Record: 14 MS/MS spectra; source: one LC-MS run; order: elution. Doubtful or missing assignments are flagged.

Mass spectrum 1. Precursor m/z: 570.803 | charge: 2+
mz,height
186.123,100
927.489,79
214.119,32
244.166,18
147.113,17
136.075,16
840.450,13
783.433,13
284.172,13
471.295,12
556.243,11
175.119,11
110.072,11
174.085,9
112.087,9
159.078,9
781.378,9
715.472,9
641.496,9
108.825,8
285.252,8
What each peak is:
y1 +K 147.113
y2 +H 284.172
y7 783.433
y8 +G 840.450
y9 +S 927.489
b2 +NV 214.119
a2 186.123
immonium H 110.072
Match: NVSGPSTTLHK
How sure: 90%
Monoisotopic mass: 1139.5935 Da

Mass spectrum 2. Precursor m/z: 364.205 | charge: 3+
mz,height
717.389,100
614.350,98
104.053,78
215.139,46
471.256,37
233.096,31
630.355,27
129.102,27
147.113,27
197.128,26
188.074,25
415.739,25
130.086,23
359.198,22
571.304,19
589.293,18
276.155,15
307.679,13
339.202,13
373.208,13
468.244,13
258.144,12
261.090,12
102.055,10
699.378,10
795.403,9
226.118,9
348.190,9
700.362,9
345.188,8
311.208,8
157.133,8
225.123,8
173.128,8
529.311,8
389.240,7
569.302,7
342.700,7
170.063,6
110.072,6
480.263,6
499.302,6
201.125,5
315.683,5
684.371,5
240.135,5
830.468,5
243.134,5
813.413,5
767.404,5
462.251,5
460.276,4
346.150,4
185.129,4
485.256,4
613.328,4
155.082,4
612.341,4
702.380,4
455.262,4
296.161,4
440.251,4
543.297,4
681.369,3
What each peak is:
y1 +K 147.113
y2 +E 276.155
y3 +I 389.240
b4 373.208
y1-H2O 129.102
y1-NH3 130.086
y2-H2O 258.144
b2-H2O 155.082
immonium E 102.055
Match: ATTVSEIIEK
How sure: 20%
Competing matches: KETETKINK - 15%; something else - 65%
More than one sequence is compatible with the scan.
Likely co-fragmented peptide: MELSTRPEK (3+, m/z 364.19): b2 261.090, y4 529.311, y5 630.355, y6 717.389, y7 830.468

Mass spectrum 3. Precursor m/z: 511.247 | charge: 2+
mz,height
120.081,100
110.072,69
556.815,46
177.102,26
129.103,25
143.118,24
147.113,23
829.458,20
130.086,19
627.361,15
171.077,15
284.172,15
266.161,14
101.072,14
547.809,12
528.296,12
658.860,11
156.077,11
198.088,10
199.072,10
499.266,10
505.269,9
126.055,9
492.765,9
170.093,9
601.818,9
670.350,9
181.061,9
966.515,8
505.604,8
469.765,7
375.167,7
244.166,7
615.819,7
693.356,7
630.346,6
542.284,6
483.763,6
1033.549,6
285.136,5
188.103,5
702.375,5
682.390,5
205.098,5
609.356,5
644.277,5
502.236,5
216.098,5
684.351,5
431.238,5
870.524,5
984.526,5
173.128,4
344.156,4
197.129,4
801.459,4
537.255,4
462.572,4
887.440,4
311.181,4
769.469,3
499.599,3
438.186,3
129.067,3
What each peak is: nothing assigned
Match: no peptide assigned

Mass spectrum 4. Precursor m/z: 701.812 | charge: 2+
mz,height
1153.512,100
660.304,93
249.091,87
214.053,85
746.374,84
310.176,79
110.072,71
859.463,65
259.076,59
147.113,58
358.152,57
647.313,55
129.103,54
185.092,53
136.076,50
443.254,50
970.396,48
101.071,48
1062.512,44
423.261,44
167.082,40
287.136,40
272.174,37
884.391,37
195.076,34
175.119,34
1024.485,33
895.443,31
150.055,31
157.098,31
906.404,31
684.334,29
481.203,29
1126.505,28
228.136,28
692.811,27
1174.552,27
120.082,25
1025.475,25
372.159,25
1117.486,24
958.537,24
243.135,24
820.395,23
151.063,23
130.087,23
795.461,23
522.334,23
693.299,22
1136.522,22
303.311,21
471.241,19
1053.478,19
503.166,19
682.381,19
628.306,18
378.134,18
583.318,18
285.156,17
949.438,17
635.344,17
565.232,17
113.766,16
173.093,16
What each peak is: nothing assigned
Match: not identified

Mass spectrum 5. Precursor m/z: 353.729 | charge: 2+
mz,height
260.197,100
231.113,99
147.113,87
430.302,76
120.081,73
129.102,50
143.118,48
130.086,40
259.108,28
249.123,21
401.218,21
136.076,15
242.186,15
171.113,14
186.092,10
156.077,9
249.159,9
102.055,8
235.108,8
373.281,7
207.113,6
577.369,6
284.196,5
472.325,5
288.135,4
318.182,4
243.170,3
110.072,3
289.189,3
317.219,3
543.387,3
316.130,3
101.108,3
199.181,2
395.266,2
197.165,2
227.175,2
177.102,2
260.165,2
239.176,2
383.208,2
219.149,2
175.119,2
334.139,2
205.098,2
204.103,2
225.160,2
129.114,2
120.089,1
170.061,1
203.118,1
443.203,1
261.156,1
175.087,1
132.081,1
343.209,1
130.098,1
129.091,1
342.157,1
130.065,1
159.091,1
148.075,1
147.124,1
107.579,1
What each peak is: nothing assigned
Match: none found

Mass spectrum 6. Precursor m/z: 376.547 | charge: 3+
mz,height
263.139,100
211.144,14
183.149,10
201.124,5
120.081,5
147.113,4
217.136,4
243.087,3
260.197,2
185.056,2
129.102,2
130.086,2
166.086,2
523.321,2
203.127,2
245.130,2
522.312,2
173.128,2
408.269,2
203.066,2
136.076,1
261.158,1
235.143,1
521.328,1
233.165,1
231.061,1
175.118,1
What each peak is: nothing assigned
Match: no reliable match

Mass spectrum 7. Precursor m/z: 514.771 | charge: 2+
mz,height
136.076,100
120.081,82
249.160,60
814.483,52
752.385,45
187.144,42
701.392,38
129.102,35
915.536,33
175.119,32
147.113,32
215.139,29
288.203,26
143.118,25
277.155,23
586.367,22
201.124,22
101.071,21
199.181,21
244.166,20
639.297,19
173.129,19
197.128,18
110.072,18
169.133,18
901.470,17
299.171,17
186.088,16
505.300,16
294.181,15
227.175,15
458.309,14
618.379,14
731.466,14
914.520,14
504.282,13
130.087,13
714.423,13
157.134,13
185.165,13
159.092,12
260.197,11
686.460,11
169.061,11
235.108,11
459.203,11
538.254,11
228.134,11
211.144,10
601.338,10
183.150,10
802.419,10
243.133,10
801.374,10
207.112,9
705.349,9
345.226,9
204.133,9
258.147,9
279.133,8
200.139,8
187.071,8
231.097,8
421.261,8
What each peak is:
y1 +K 147.113
y2 +F 294.181
y4 +DE 538.254
y5 +T 639.297
y6 +L 752.385
b2 +LY 277.155
y1-H2O 129.102
y1-NH3 130.087
a2 249.160
immonium F 120.081
immonium Y 136.076
Match: LYLTDEFK
How sure: 80%
Competing matches: something else - 20%

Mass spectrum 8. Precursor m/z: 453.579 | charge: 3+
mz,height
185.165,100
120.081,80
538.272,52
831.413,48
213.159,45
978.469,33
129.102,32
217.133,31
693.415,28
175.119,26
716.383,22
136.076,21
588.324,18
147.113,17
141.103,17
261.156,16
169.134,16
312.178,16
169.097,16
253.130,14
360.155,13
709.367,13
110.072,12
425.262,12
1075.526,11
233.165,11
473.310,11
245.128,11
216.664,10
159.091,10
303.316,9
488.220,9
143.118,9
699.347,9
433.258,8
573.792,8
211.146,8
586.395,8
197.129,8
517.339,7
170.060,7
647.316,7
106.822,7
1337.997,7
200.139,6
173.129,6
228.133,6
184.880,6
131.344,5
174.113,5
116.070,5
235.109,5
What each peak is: nothing assigned
Match: no confident match

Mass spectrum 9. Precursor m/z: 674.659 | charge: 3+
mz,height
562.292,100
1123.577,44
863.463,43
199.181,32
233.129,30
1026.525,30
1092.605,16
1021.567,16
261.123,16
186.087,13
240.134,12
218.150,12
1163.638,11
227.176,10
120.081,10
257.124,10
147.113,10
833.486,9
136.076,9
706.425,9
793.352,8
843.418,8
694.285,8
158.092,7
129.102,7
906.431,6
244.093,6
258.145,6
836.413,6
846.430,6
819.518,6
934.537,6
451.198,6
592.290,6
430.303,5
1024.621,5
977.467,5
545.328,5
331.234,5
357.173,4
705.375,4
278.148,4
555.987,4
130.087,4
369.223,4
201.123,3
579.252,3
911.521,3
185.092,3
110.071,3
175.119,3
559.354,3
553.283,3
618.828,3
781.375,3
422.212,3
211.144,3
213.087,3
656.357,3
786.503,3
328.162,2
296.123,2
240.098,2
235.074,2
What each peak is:
y1 +K 147.113
y8 843.418
y8^2 422.212
y14^2 781.375
b2 +DP 213.087
y1-H2O 129.102
y1-NH3 130.087
b3-H2O 296.123
a2 185.092
immonium H 110.071
immonium F 120.081
immonium Y 136.076
Match: DPTFFLSHYAPAGDIQDK
How sure: 45%
Competing matches: something else - 55%

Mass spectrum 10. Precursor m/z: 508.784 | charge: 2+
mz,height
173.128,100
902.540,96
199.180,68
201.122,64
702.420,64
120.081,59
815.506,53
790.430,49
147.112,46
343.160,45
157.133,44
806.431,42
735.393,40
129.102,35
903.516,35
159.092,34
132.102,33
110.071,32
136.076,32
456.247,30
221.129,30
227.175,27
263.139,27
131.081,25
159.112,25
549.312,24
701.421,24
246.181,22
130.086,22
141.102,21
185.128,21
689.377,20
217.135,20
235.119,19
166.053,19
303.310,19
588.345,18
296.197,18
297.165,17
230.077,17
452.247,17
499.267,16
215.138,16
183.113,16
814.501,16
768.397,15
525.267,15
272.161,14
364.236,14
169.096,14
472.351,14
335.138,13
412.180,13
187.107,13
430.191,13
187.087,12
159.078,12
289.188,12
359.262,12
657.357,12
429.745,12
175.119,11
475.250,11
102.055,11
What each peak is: nothing assigned
Match: no reliable match

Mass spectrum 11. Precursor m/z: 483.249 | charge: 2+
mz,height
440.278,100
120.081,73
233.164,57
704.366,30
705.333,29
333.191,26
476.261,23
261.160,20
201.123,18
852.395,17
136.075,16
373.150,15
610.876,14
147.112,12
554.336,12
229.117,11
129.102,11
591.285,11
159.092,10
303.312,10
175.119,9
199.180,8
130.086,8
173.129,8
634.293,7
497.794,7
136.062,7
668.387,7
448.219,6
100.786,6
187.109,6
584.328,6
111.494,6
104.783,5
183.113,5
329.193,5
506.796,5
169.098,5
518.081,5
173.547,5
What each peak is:
y1 +K 147.112
y2 +W 333.191
y3 +D 448.219
y4 +W 634.293
y5 +A 705.333
y6 +F 852.395
b2 +IF 261.160
y1-H2O 129.102
y1-NH3 130.086
a2 233.164
AWD internal 373.150
immonium F 120.081
immonium W 159.092
Match: IFAWDWK
How sure: 95%
Monoisotopic mass: 964.4807 Da

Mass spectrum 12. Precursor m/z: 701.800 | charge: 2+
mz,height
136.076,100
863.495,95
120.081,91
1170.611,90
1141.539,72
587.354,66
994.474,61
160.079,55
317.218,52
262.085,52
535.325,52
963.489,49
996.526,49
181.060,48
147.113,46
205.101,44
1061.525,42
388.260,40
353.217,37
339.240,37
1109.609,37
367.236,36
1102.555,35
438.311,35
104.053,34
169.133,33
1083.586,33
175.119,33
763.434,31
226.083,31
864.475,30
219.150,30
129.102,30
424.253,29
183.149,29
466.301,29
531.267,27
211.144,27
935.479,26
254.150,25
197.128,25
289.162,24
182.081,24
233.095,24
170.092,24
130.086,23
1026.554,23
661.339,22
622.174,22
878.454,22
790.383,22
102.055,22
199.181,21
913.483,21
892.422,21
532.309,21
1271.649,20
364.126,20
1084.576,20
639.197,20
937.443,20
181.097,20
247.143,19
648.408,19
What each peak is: nothing assigned
Match: none found

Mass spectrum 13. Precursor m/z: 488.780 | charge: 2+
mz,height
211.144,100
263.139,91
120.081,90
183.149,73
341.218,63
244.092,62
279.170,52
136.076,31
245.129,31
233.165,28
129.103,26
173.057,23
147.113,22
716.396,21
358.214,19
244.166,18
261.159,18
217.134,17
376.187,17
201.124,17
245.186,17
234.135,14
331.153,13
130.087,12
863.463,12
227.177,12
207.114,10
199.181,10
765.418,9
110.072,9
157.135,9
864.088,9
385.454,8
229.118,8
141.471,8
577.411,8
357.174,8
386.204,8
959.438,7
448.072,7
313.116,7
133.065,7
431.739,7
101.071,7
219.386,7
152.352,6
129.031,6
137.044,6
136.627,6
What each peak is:
y1 +K 147.113
y2 +P 244.166
y3 +P 341.218
y6 +DLF 716.396
y7 +F 863.463
b2 +LF 261.159
b3 +D 376.187
y1-H2O 129.103
y1-NH3 130.087
a2 233.165
LFP internal 358.214
immonium F 120.081
Match: LFDLFPPK
How sure: 95%
Monoisotopic mass: 975.5430 Da

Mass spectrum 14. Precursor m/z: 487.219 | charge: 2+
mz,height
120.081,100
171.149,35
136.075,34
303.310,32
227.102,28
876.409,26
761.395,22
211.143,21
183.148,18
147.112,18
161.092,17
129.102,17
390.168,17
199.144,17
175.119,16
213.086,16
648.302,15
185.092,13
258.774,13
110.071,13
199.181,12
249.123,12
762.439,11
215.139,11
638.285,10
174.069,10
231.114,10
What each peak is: nothing assigned
Match: none found

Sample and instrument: Proteolysis was carried out with trypsin. Fragmentation was carried out by HCD.